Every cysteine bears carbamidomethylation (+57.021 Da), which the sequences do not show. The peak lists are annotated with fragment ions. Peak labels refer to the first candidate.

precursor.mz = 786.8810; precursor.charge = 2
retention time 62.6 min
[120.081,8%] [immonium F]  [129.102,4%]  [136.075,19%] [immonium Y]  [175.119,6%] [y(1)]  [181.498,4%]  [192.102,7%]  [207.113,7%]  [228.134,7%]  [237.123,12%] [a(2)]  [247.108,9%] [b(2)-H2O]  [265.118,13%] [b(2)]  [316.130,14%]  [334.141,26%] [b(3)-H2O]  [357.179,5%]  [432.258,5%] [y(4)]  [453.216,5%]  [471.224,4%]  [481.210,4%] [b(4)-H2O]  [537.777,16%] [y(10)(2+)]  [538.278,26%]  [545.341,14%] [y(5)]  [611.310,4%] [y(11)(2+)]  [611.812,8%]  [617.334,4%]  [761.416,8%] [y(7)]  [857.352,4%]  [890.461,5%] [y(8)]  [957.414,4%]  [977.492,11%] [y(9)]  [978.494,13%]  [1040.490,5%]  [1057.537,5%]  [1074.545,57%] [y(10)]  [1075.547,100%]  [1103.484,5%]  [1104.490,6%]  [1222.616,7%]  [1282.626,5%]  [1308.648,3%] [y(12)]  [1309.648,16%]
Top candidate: YTSFPSETDIGTVR
Probability: 0.99
Next best: none in contention
Chemical formula: C69H105N17O25; Precursor error: +0.4 ppm; Matched intensity: 45%; Bond coverage: 9 of 13; From protein: ATG8-interacting protein 1 (KIW84_033597, A0A9D4XWB6); Position in protein: 236-249; Organism: Pisum sativum; Measured neutral mass: 1571.747 Da; Order not shown by the fragments: Y1-T2, T8-D9, G11-V13

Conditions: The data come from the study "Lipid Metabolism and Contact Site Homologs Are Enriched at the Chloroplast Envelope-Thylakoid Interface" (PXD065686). The analysed material came from Lathyrus oleraceus. Recorded for this sample: material: chloroplast membrane fraction; extract: sucrose gradient membrane fraction, in-gel tryptic digest. Protein digestion was performed with trypsin. The instrument in this experiment was Orbitrap Eclipse.